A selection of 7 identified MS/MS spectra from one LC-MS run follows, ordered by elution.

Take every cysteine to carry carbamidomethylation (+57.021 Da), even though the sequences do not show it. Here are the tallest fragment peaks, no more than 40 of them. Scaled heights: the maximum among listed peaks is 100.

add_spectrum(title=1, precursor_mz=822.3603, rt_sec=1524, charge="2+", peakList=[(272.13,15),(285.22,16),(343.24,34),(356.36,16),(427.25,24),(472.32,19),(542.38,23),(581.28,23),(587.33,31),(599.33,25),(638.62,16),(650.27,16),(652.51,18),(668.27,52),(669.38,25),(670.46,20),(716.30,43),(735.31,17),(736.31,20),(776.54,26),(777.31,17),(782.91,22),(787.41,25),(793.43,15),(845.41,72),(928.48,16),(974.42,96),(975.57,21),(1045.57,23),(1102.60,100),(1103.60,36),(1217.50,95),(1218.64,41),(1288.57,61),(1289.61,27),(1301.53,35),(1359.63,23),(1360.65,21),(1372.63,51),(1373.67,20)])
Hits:
  AAAAAADGAEEEDEAPR [very high]
Modifications: none
Chemical formula: C65H102N20O30
Mass error: -0.6 ppm
Share of listed intensity explained: 78%
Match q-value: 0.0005
Order taken from the database: P16-R17
Matched peaks: 1102.60 (y10), 974.42 (y8), 1217.50 (y11), 845.41 (y7), 1288.57 (y12), 1372.63 (b15), 716.30 (y6), 1218.64 (y11+i), 1103.60 (y10+i), 1301.53 (b14), 343.24 (y3), 587.33 (y5), 1289.61 (y12+i), 599.33 (b8), 427.25 (b6), 1359.63 (y13), 542.38 (b7), 581.28 (b8-H2O), 1045.57 (y9), 975.57 (y8+i), 1360.65 (y13+i), 1373.67 (b15+i), 472.32 (y4), 356.36 (b5), 285.22 (b4), 928.48 (b11), 272.13 (y2)

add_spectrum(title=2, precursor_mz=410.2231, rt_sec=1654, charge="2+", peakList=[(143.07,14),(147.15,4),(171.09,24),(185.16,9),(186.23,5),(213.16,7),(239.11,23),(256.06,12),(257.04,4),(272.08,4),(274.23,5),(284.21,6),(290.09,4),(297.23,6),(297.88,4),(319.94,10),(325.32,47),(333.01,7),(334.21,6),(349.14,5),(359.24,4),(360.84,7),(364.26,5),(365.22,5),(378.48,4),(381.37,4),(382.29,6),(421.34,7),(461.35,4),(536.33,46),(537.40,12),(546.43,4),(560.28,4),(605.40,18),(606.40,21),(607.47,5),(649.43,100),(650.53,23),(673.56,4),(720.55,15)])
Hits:
  VAIDM[Oxidation]VR [very high]
Modifications: oxidation on M5
Chemical formula: C34H62N10O11S
Mass error: -0.5 ppm
Share of listed intensity explained: 62%
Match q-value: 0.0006
Order taken from the database: V6-R7
Matched peaks: 649.43 (y5), 325.32 (y5²⁺), 536.33 (y4), 171.09 (b2), 650.53 (y5+i), 720.55 (y6), 143.07 (a2), 537.40 (y4+i), 360.84 (y6²⁺), 421.34 (y3), 284.21 (b3), 274.23 (y2), 546.43 (b5), 381.37 (b4-H2O)

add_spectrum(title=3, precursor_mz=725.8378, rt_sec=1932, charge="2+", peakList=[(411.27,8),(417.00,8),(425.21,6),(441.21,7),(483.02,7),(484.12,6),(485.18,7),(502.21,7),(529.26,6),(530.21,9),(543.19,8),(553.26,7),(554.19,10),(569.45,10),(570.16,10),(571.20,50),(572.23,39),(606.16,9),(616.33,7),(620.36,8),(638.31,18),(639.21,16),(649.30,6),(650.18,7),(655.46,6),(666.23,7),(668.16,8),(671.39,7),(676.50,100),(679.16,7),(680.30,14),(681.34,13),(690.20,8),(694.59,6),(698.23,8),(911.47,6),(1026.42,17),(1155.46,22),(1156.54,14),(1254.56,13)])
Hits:
  VPVEDDDGNVTYK [very high]
Modifications: none
Chemical formula: C62H95N15O25
Mass error: -0.9 ppm
Share of listed intensity explained: 41%
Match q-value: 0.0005
Order taken from the database: G8-V10, T11-K13
Matched peaks: 676.50 (y12²⁺), 1155.46 (y10), 1026.42 (y9), 1156.54 (y10+i), 681.34 (y6), 1254.56 (y11), 569.45 (y10-H2O²⁺), 411.27 (y3), 911.47 (y8), 425.21 (b4), 655.46 (b6)

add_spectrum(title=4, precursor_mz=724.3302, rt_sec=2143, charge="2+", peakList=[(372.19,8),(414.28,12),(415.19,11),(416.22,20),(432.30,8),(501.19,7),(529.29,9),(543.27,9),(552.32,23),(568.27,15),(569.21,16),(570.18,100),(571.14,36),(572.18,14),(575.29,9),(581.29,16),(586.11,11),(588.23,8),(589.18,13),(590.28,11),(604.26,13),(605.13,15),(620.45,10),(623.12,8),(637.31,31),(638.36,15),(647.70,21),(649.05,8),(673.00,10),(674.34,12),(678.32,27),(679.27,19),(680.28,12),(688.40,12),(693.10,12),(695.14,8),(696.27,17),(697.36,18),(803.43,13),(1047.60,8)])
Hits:
  LDATDEEVEEAAR [high]
Modifications: none
Chemical formula: C58H94N16O27
Mass error: -1.1 ppm
Share of listed intensity explained: 7%
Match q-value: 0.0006
Order taken from the database: L1-T4, D5-E6, E9-R13
Matched peaks: 803.43 (y7), 674.34 (y6), 575.29 (y5), 1047.60 (y9)

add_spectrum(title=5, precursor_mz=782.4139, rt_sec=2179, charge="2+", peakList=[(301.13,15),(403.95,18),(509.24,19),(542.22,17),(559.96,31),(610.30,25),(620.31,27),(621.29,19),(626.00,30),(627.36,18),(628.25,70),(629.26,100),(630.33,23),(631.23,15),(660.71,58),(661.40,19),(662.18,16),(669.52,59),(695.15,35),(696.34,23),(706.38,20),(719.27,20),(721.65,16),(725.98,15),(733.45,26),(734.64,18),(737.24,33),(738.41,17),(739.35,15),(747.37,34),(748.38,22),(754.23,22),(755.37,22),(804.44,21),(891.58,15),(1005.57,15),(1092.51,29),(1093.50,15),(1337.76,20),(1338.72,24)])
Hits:
  LISGTSNSALSESVAK [very high]
Modifications: none
Chemical formula: C65H114N18O26
Mass error: -1.2 ppm
Share of listed intensity explained: 26%
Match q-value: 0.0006
Order taken from the database: G4-T5, S11-K16
Matched peaks: 669.52 (y14²⁺), 626.00 (y13²⁺), 1092.51 (y11), 620.31 (y6), 733.45 (y7), 804.44 (y8), 1337.76 (y14), 1005.57 (y10), 725.98 (y15²⁺), 1093.50 (y11+i), 891.58 (y9)

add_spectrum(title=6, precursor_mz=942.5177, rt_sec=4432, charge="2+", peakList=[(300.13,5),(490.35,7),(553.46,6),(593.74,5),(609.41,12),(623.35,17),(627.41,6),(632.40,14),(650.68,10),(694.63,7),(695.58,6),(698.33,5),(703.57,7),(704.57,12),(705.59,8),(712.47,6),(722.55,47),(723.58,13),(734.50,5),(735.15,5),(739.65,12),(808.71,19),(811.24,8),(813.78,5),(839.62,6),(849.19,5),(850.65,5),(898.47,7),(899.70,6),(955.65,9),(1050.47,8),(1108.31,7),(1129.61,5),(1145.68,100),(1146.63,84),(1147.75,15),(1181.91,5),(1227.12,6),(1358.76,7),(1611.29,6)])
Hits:
  LGELLNVPVVFAPDCLK [high]
Modifications: only the fixed ones
Chemical formula: C87H142N20O24S
Mass error: -1.0 ppm
Share of listed intensity explained: 60%
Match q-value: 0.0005
Order taken from the database: L1-E3, N6-V7, P8-V10, P13-K17
Matched peaks: 1145.68 (y10), 1146.63 (y10+i), 722.55 (b7-NH3), 623.35 (b6-NH3), 632.40 (y5), 723.58 (b7-NH3+i), 739.65 (b7), 1358.76 (y12), 703.57 (y6), 850.65 (y7), 1181.91 (b11), 300.13 (b3)

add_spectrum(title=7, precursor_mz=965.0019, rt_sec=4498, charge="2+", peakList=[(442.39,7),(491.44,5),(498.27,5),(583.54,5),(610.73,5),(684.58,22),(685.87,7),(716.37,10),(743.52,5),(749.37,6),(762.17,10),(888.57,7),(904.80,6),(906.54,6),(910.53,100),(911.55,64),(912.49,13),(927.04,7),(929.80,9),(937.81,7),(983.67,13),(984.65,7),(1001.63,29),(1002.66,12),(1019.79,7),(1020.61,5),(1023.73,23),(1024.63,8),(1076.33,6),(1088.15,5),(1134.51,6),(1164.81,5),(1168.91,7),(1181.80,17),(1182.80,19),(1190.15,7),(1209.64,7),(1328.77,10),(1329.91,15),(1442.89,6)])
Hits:
  ASVDDLFGTLPEPLLGER [high]
Modifications: none
Chemical formula: C86H137N21O29
Mass error: +0.1 ppm
Share of listed intensity explained: 63%
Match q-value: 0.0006
Order taken from the database: S2-L6, G8-T9, P11-E12, P13-R18
Matched peaks: 910.53 (y8), 911.55 (y8+i), 1001.63 (b10-H2O), 1023.73 (y9), 684.58 (y6), 1181.80 (y11), 1002.66 (b10-H2O+i), 1328.77 (y12), 929.80 (y17²⁺), 1024.63 (y9+i), 888.57 (b9-H2O), 1019.79 (b10), 906.54 (b9), 1164.81 (y11-NH3), 1020.61 (b10+i), 583.54 (b6-H2O)

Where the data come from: The sample was taken from Trypanosoma cruzi Dm28c. Digestion protease: trypsin. Acquisition was done on LTQ Orbitrap XL ETD. MS2 resolution: low (0.5 m/z tolerance).